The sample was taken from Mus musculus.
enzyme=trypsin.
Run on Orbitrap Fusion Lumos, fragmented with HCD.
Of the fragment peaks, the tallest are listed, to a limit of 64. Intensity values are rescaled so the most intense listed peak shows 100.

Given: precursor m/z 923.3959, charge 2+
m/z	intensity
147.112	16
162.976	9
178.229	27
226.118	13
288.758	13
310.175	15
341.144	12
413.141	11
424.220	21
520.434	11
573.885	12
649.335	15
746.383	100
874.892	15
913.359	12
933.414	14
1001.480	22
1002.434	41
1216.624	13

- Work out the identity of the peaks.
  147.112 → y1 +K
310.175 → y2 +Y
424.220 → y3 +N
649.335 → y5 +PQ
746.383 → y6 +P
933.414 → b9
1001.480 → y8-H3PO4
1216.624 → y10-H3PO4
1002.434 → b10-H3PO4
226.118 → internal PQ

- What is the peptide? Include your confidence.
  GSSDNASKWS[Phospho]PPQNYK
How sure: 0.99
Lower-ranked matches: none found

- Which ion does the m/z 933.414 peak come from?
  Ion b9 is the peak at m/z 933.414: the first 9 residues (GSSDNASKW), charge 1+.

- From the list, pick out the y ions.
  y1, y2, y3, y5 and y6.